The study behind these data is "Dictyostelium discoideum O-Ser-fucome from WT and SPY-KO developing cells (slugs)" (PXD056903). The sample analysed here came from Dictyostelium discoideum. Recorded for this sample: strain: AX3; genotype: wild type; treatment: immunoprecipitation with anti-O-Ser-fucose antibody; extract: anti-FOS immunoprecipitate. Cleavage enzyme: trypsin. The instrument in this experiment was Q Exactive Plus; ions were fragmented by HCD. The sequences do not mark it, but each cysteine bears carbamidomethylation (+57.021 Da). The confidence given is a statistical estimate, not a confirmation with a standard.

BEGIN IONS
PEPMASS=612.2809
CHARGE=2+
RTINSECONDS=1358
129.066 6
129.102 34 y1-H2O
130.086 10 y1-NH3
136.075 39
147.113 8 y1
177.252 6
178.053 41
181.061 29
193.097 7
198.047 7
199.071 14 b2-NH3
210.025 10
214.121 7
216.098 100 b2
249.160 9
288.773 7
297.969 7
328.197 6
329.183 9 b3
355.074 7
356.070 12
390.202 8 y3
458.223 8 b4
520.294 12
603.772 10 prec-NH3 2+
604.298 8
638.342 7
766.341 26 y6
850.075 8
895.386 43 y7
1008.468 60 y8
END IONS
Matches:
- SQIENDFNEK (99%)
Mods: none | Calculated monoisotopic mass: 1222.5466 Da | Precursor error: +0.5 ppm | Intensity explained: 59% | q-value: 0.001 | From protein: Biogenesis of lysosome-related organelles complex 1 subunit 5 (bloc1s5, Q54TC6) | Residues: 137-146 | Precursor neutral mass: 1222.547 Da | Stretches of unproven order: S1-Q2, N5-F7, N8-E9